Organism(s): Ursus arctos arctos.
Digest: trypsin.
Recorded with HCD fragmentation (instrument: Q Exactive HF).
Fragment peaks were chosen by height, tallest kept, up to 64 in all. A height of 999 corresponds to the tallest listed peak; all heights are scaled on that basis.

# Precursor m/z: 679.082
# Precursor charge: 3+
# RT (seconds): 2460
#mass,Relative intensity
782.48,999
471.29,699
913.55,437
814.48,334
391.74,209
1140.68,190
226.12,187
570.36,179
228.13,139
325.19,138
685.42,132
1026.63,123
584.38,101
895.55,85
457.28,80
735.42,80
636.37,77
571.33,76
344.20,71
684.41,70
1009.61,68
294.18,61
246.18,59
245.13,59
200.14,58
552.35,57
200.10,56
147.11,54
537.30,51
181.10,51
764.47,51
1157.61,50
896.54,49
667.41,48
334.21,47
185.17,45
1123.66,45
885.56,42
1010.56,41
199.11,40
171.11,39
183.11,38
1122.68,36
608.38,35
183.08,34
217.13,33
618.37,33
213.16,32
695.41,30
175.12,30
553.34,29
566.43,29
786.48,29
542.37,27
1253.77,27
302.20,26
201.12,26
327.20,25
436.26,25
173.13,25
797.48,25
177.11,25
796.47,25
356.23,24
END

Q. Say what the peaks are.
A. 147.11 -> y_1, 171.11 -> int. PT-CO, 181.10 -> int. PT-H2O, 185.17 -> int. VL-CO, 199.11 -> int. PT, 200.14 -> int. LN-CO, 213.16 -> int. VL, 217.13 -> int. PF-CO, 226.12 -> int. PQ, 228.13 -> int. LN, 245.13 -> int. PF, 246.18 -> y_2, 325.19 -> int. NIP, 327.20 -> int. VLN, 334.21 -> b_6 2+, 344.20 -> int. PFV, 356.23 -> b_3, 391.74 -> y_7 2+, 457.28 -> b_4, 471.29 -> y_4, 537.30 -> int. PTLPQ, 542.37 -> a_5, 552.35 -> b_5-H2O, 553.34 -> b_5-NH3, 570.36 -> b_5, 571.33 -> int. PFVLN, 584.38 -> y_5, 636.37 -> int. PTLPQV, 667.41 -> b_6, 684.41 -> int. PFVLNI, 685.42 -> y_6, 764.47 -> y_7-H2O, 782.48 -> y_7, 796.47 -> b_7-H2O, 797.48 -> b_7-H2O iso1, 814.48 -> b_7, 885.56 -> a_8, 895.55 -> y_8, 913.55 -> b_8, 1009.61 -> y_9, 1026.63 -> b_9, 1123.66 -> b_10-NH3, 1140.68 -> b_10, 1253.77 -> b_11

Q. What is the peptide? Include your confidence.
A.
1. KLNTLPFVLNIPTLPQVK: confident, 99%

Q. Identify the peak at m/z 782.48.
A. m/z 782.48 corresponds to y_7, i.e. the last 7 residues (PTLPQVK), charge 1+.